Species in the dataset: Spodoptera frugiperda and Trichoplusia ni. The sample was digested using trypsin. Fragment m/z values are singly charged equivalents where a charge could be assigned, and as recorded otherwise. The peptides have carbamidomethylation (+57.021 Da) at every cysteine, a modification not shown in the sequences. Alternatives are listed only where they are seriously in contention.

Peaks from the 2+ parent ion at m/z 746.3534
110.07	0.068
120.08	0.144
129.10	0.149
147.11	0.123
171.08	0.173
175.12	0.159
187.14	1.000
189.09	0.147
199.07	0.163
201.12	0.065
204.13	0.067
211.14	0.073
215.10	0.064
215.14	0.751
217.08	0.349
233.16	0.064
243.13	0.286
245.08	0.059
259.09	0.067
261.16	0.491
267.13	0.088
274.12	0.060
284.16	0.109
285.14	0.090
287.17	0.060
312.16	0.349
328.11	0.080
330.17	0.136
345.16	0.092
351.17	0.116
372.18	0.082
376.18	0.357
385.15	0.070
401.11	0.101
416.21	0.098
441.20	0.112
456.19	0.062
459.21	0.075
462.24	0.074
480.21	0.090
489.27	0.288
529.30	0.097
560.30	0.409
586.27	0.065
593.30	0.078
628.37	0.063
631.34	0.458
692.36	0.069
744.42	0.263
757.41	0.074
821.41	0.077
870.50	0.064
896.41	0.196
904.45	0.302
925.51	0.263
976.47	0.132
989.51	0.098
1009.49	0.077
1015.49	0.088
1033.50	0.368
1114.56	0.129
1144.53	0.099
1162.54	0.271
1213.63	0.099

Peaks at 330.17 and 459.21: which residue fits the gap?
The separation is 129.04, consistent with glutamate (E) at residue mass 129.04.

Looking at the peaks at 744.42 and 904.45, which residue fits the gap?
The spacing comes out at 160.03. That corresponds to cysteine (C) with carbamidomethylation, residue mass 160.03.

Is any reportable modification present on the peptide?
Yes, deamidation on N1.

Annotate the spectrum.
internal TL-CO (187.14), internal TL (215.14), y3 (261.16), y7 (631.34), y6 (560.30), y10 (1033.50), y4 (376.18), b2 (217.08), b3-H2O (312.16), y9 (904.45), y5 (489.27), internal LE (243.13), y11 (1162.54), y8 (744.42), b2-H2O (199.07), y1-H2O (129.10), a2 (189.09), b3 (330.17), y1 (147.11), b4-H2O (441.20), y11-H2O (1144.53), internal CLA (345.16), y10-H2O (1015.49), internal LEE (372.18), b4 (459.21), internal EE (259.09), y2 (204.13), internal CL (274.12)

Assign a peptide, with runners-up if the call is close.
#1 N[+0.9840]TLEECLAALDGGK (high)

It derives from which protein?
cystathionine gamma-lyase (LOC118272150, A0A2H1VG61, Spodoptera frugiperda), residues 64 to 77.